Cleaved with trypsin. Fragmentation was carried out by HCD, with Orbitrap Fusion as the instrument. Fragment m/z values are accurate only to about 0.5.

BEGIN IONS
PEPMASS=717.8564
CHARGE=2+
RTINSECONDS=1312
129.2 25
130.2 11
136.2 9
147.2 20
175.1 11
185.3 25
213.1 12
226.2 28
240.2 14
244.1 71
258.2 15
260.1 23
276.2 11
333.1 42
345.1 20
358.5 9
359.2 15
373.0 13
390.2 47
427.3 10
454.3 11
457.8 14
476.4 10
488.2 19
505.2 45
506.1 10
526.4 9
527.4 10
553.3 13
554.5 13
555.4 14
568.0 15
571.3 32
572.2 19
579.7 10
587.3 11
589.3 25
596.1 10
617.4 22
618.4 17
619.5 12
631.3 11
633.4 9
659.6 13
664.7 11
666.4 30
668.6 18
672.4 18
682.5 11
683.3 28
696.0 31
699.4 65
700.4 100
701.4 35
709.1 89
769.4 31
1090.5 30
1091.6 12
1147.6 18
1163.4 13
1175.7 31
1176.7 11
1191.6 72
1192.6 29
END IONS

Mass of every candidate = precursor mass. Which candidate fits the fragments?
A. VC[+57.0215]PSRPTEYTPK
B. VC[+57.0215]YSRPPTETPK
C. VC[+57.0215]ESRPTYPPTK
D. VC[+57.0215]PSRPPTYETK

B, which is VC[+57.0215]YSRPPTETPK. Counting the matched b and y ions gives 9 for A, 12 for B, 7 for C and 4 for D.

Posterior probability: 0.99
Ion assignments: y1 (147.2); y2 (244.1); y3 (345.1); y6 (672.4); y7 (769.4); y10 (1175.7); y11 2+ (668.6); b2 (260.1); b5 (666.4); b9 (1090.5); b10 (1191.6); y1-H2O (129.2); y2-H2O (226.2); prec-H2O 2+ (709.1); immonium Y (136.2); b9 iso1 (1091.6); y10 iso1 (1176.7); b10 iso1 (1192.6)